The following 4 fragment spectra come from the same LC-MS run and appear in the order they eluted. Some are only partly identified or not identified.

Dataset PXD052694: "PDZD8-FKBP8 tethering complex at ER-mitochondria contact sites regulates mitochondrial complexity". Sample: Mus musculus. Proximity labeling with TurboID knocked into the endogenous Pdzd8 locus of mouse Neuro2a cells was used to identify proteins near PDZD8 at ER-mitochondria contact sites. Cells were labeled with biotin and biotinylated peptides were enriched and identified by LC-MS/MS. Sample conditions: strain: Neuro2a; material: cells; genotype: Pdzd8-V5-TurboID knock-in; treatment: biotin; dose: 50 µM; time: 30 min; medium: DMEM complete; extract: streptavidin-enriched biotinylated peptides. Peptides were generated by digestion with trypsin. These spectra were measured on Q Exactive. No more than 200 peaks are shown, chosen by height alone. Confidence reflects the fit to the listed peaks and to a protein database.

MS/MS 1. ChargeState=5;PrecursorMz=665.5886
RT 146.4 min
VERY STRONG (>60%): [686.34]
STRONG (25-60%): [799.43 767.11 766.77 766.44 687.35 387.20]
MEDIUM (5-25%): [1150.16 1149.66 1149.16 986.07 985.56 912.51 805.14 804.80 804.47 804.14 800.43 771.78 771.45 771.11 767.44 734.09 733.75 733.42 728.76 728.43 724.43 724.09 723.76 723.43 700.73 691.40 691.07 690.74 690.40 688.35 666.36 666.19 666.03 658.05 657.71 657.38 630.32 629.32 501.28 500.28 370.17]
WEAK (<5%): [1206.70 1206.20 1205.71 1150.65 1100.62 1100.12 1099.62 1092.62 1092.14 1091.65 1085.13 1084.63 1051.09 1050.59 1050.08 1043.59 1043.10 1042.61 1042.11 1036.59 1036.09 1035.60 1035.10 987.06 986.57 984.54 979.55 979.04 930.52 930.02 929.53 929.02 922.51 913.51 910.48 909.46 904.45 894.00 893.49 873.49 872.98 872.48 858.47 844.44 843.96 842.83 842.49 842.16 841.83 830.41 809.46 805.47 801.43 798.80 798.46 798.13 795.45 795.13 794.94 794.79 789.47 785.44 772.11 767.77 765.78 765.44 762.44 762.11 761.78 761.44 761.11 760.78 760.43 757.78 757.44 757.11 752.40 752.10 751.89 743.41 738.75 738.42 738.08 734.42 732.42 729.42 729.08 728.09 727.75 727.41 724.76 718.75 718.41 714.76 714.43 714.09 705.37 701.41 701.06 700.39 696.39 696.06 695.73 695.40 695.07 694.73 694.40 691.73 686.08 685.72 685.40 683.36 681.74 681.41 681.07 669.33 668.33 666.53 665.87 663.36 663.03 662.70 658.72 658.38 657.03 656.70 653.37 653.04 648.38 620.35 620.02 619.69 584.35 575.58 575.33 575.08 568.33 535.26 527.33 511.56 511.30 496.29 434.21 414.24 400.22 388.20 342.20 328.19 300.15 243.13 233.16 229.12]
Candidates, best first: {"APQHTAVGFKQTVHKLLIVVELLLGEIPDR via the M+2 peak": "99%"}
PTMs: none | Molecular formula: C153H253N41O41 | Bond coverage: 17 of 29 | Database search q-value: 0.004 | Protein: 26S proteasome non-ATPase regulatory subunit 3 (Psmd3, P14685)
Peak identities: internal-VE at 229.12, internal-EL at 243.13, internal-LGE at 300.15, internal-VVE at 328.19, internal-VEL at 342.20, y_3-NH3+ at 370.17, y_3+ at 387.20, y_3+ isotope at 388.20, y_7++ at 400.22, b_4+ at 434.21, y_4+ at 500.28, y_4+ isotope at 501.28, b_5+ at 535.26, b_17+++ at 619.69, b_17+++ isotope at 620.02, b_17+++ 2nd isotope at 620.35, y_5+ at 629.32, y_5+ isotope at 630.32, b_18+++ at 657.38, b_18+++ isotope at 657.71, b_18+++ 2nd isotope at 658.05, y_6-H2O+ at 668.33, y_6-H2O+ isotope at 669.33, b_13++ at 683.36, y_6+ at 686.34, y_6+ isotope at 687.35, y_6+ 2nd isotope at 688.35, b_19+++ at 690.40, b_19+++ isotope at 690.74, b_19+++ 2nd isotope at 691.07, b_19+++ 3rd isotope at 691.40, b_20+++ at 723.43, b_20+++ isotope at 723.76, b_20+++ 2nd isotope at 724.09, b_20+++ 3rd isotope at 724.43, b_14++ at 751.89, b_14++ isotope at 752.40, b_21+++ at 766.44, b_21+++ isotope at 766.77, b_21+++ 2nd isotope at 767.11, b_21+++ 3rd isotope at 767.44, y_7+ at 799.43, y_7+ isotope at 800.43, y_7+ 2nd isotope at 801.43, b_22+++ at 804.14, b_22+++ isotope at 804.47, b_22+++ 2nd isotope at 804.80, b_22+++ 3rd isotope at 805.14, b_23+++ at 841.83, b_23+++ isotope at 842.16, b_23+++ 2nd isotope at 842.49, b_23+++ 3rd isotope at 842.83, b_16++ at 872.48, b_16++ isotope at 872.98, b_16++ 2nd isotope at 873.49, b_9+ at 909.46, y_8+ at 912.51, y_8+ isotope at 913.51, b_17++ at 929.02, b_17++ isotope at 929.53, b_17++ 2nd isotope at 930.02, b_17++ 3rd isotope at 930.52, b_18++ at 985.56, b_18++ isotope at 986.07, b_18++ 2nd isotope at 986.57, b_19++ at 1035.10, b_19++ isotope at 1035.60, b_20++ at 1084.63, b_20++ isotope at 1085.13, b_21++ at 1149.16, b_21++ isotope at 1149.66, b_21++ 2nd isotope at 1150.16, b_22++ at 1205.71, b_22++ isotope at 1206.20, b_22++ 2nd isotope at 1206.70

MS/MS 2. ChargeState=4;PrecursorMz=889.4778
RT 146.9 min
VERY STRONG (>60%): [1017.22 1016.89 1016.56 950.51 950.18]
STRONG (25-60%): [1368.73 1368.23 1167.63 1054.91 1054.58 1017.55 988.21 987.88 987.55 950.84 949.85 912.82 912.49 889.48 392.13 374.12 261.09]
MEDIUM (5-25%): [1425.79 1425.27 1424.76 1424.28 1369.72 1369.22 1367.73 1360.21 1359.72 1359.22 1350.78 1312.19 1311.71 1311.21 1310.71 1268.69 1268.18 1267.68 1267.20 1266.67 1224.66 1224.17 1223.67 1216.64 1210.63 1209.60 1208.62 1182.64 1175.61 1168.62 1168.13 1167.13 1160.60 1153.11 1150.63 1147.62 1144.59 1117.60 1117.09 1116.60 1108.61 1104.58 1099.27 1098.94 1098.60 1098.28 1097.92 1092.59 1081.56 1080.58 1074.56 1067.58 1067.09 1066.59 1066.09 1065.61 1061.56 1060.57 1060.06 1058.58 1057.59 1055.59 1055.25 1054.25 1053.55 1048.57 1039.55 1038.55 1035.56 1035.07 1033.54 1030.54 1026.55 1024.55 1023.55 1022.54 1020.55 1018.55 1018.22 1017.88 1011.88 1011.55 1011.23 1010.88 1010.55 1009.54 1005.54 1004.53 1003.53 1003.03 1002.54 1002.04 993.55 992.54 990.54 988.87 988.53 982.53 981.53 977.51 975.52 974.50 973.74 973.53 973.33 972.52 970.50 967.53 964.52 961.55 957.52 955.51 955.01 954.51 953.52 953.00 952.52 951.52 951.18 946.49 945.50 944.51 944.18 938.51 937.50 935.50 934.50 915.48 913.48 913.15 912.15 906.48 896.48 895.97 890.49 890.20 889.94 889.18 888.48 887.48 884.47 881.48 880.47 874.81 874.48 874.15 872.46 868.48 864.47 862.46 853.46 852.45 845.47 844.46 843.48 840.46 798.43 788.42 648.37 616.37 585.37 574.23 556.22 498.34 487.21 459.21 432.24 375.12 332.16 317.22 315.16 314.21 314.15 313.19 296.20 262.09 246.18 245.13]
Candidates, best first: {"EMMLSIINSSITTKVISRWSSLAC(cam)NIALDAVK via the M+3 peak": "99%"}
PTMs: carbamidomethylation on C24 | Molecular formula: C154H263N41O48S3 | Bond coverage: 23 of 31 | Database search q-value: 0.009 | Protein: T-complex protein 1 subunit gamma (Cct3, P80318)
Peak identities: internal-ML at 245.13, y_2+ at 246.18, b_2+ at 261.09, b_2+ isotope at 262.09, internal-LSI-H2O at 296.20, internal-MLS-H2O at 314.15, internal-LSI at 314.21, internal-INS at 315.16, y_3+ at 317.22, internal-MLS at 332.16, b_3-H2O+ at 374.12, b_3-H2O+ isotope at 375.12, b_3+ at 392.13, y_4+ at 432.24, b_4-H2O+ at 487.21, b_5-H2O+ at 574.23, y_6+ at 616.37, y_8+ at 843.48, y_15++ at 852.45, b_16-H2O++ at 872.46, y_24+++ at 874.15, y_24+++ isotope at 874.48, y_24+++ 2nd isotope at 874.81, p-NH3++++ at 884.47, y_16++ at 895.97, y_25+++ at 912.15, y_25+++ isotope at 912.49, y_25+++ 2nd isotope at 912.82, y_25+++ 3rd isotope at 913.15, y_26+++ at 949.85, y_26+++ isotope at 950.18, y_26+++ 2nd isotope at 950.51, y_26+++ 3rd isotope at 950.84, y_17++ at 952.52, y_27+++ at 987.55, y_27+++ isotope at 987.88, y_27+++ 2nd isotope at 988.21, y_18++ at 1002.04, y_18++ isotope at 1002.54, y_9+ at 1003.53, y_9+ isotope at 1004.53, y_9+ 2nd isotope at 1005.54, y_28+++ at 1016.56, y_28+++ isotope at 1016.89, y_28+++ 2nd isotope at 1017.22, y_28+++ 3rd isotope at 1017.55, y_29+++ at 1054.25, y_29+++ isotope at 1054.58, y_29+++ 2nd isotope at 1054.91, y_29+++ 3rd isotope at 1055.25, y_19-NH3++ at 1057.59, y_19++ at 1066.09, y_19++ isotope at 1066.59, y_19++ 2nd isotope at 1067.09, y_19++ 3rd isotope at 1067.58, y_10+ at 1074.56, y_30+++ at 1097.92, y_20++ at 1116.60, y_21++ at 1167.13, y_21++ isotope at 1167.63, y_21++ 2nd isotope at 1168.13, y_22++ at 1223.67, y_22++ isotope at 1224.17, y_22++ 2nd isotope at 1224.66, b_23-NH3++ at 1266.67, y_23++ at 1267.20, y_24++ at 1310.71, y_24++ isotope at 1311.21, y_24++ 2nd isotope at 1311.71, y_25-NH3++ at 1359.22, y_25-NH3++ isotope at 1359.72, y_25-NH3++ 2nd isotope at 1360.21, y_25++ at 1367.73, y_25++ isotope at 1368.23, y_25++ 2nd isotope at 1368.73, y_26++ at 1424.28

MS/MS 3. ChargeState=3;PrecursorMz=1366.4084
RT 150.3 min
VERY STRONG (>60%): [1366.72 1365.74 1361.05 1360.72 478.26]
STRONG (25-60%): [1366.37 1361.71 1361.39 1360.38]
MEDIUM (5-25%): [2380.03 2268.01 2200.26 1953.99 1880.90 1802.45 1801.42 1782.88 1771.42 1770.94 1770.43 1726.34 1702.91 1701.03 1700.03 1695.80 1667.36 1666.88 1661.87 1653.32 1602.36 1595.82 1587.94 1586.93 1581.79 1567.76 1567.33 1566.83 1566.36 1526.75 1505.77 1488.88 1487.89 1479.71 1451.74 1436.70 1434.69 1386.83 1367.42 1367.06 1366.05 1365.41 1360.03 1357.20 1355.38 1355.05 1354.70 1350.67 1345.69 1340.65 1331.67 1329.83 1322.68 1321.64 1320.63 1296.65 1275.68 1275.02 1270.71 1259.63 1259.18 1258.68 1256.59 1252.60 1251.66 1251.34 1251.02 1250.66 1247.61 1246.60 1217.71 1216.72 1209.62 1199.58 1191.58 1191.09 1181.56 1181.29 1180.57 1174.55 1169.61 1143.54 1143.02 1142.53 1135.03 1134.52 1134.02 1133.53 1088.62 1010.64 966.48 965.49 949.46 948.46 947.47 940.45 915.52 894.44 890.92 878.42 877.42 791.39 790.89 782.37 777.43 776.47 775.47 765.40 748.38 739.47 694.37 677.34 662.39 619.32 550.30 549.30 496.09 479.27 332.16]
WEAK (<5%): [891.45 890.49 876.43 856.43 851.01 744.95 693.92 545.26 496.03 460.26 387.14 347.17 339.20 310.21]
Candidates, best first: {"QFAPIHAEAPEFIEMSVEQEILVTGIKVVDLLAPYAK via the M+1 peak": "75%", "QFAPIHAEAPEFIEMSVEQ(deam)EILVTGIKVVDLLAPYAK": "20%"}
The 1 Da shift has two readings: isotope or deamidation.
Protein: ATP synthase F(1) complex catalytic subunit beta, mitochondrial (Atp5f1b, P56480)
Peak identities (top candidate): internal-APY at 332.16, b_3+ at 347.17, y_4+ at 478.26, y_4+ isotope at 479.27, y_5+ at 549.30, y_5+ isotope at 550.30, y_6+ at 662.39, b_6-NH3+ at 677.34, y_13++ at 693.92, b_6+ at 694.37, b_7-NH3+ at 748.38, b_7+ at 765.40, y_7+ at 775.47, y_7+ isotope at 776.47, b_14-NH3++ at 782.37, b_14++ at 790.89, b_14++ isotope at 791.39, b_8-H2O+ at 876.43, b_8-NH3+ at 877.42, b_8-NH3+ isotope at 878.42, y_8+ at 890.49, b_16-H2O++ at 890.92, b_8+ at 894.44, b_17-H2O++ at 940.45, b_9-H2O+ at 947.47, b_9-NH3+ at 948.46, b_9-NH3+ isotope at 949.46, b_9+ at 965.49, y_10+ at 1088.62, b_20-H2O++ at 1133.53, b_20-NH3++ at 1134.02, b_20-NH3++ isotope at 1134.52, b_20-NH3++ 2nd isotope at 1135.03, b_20++ at 1142.53, b_20++ isotope at 1143.02, b_11-NH3+ at 1174.55, y_11+ at 1216.72, b_22-H2O++ at 1246.60, y_23++ at 1258.68, y_23++ isotope at 1259.18, b_23-NH3++ at 1296.65, b_12-H2O+ at 1320.63, b_12-H2O+ isotope at 1321.64, y_12+ at 1329.83, p-H2O+++ at 1360.03, p-NH3+++ at 1360.38, p-NH3+++ isotope at 1360.72, p-NH3+++ 2nd isotope at 1361.05, p-NH3+++ 3rd isotope at 1361.39, p+++ at 1366.05, y_13+ at 1386.83, b_13-NH3+ at 1434.69, b_13+ at 1451.74, y_14+ at 1487.89, y_28++ at 1566.36, y_15+ at 1586.93, y_15+ isotope at 1587.94, y_16+ at 1700.03, y_16+ isotope at 1701.03, y_32++ at 1770.43, y_32++ isotope at 1770.94, b_33-NH3++ at 1801.42, b_17-NH3+ at 1880.90

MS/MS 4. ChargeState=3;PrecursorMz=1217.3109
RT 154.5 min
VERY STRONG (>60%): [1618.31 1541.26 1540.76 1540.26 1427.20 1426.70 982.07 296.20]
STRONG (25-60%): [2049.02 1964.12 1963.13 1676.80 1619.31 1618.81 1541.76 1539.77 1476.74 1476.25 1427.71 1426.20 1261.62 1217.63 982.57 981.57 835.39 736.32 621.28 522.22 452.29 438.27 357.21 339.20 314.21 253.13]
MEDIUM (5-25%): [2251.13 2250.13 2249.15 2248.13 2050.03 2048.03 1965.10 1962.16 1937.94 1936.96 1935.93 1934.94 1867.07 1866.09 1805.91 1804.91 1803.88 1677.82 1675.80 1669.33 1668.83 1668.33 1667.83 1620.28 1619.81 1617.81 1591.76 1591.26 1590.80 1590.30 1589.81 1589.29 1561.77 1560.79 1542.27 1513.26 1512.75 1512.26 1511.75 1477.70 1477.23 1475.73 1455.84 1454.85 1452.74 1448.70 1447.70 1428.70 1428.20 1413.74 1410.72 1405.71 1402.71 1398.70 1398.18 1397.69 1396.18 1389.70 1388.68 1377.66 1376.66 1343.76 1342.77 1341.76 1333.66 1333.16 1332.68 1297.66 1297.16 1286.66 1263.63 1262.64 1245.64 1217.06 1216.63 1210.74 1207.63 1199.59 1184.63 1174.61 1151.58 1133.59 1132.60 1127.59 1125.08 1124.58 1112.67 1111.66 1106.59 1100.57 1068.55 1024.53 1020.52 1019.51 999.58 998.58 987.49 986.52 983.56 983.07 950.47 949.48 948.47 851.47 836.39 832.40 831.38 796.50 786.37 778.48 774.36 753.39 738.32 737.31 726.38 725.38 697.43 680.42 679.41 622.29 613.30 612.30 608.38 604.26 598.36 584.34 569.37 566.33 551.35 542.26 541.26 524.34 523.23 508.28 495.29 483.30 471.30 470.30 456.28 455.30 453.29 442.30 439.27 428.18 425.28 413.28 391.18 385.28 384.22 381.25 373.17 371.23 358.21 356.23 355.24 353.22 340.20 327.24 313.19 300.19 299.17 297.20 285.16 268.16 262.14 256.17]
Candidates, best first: {"ITVVGVGAVGMAC(cam)AISILMKDLADELALVDVMEDK via the M+3 peak": "99%"}
PTMs: carbamidomethylation on C13 | Molecular formula: C158H272N38O51S4 | Bond coverage: 26 of 34 | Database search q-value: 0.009 | Protein: L-lactate dehydrogenase A chain (Ldha, P06151)
Peak identities: internal-VVG at 256.17, y_2+ at 262.14, internal-GVGA at 285.16, b_3-H2O+ at 296.20, b_3-H2O+ isotope at 297.20, internal-TVV at 300.19, internal-VGVG at 313.19, b_3+ at 314.21, internal-VVGV at 355.24, internal-KDL at 357.21, internal-ILM at 358.21, y_3-H2O+ at 373.17, a_4+ at 385.28, y_3+ at 391.18, b_4+ at 413.28, a_5+ at 442.30, b_5-H2O+ at 452.29, b_5-H2O+ isotope at 453.29, b_5+ at 470.30, b_5+ isotope at 471.30, y_4+ at 522.22, y_4+ isotope at 523.23, b_6-H2O+ at 551.35, b_6+ at 569.37, y_5-NH3+ at 604.26, b_7-H2O+ at 608.38, y_5+ at 621.28, y_5+ isotope at 622.29, b_8-H2O+ at 679.41, b_8-H2O+ isotope at 680.42, b_8+ at 697.43, y_6+ at 736.32, b_9-H2O+ at 778.48, b_9+ at 796.50, y_7+ at 835.39, y_7+ isotope at 836.39, y_8+ at 948.47, y_8+ isotope at 949.48, y_9+ at 1019.51, y_18++ at 1024.53, y_20++ at 1124.58, y_20++ isotope at 1125.08, b_23-NH3++ at 1127.59, y_10+ at 1132.60, b_24-H2O++ at 1184.63, y_22-H2O++ at 1207.63, y_11+ at 1261.62, b_14+ at 1286.66, y_12+ at 1376.66, y_12+ isotope at 1377.66, y_25-H2O++ at 1388.68, y_25++ at 1397.69, y_25++ isotope at 1398.18, y_26++ at 1426.20, y_26++ isotope at 1426.70, y_26++ 2nd isotope at 1427.20, y_26++ 3rd isotope at 1427.71, y_13+ at 1447.70, y_13+ isotope at 1448.70, y_27++ at 1475.73, y_29++ at 1539.77, y_29++ isotope at 1540.26, y_29++ 2nd isotope at 1540.76, y_29++ 3rd isotope at 1541.26, y_14+ at 1560.79, y_30++ at 1589.29, y_31++ at 1617.81, y_31++ isotope at 1618.31, y_31++ 2nd isotope at 1618.81, y_31++ 3rd isotope at 1619.31, y_15+ at 1675.80, y_15+ isotope at 1676.80, y_15+ 2nd isotope at 1677.82, y_16+ at 1803.88, y_17+ at 1934.94, y_18+ at 2048.03, y_18+ isotope at 2049.02, y_18+ 2nd isotope at 2050.03, y_20+ at 2248.13, y_20+ isotope at 2249.15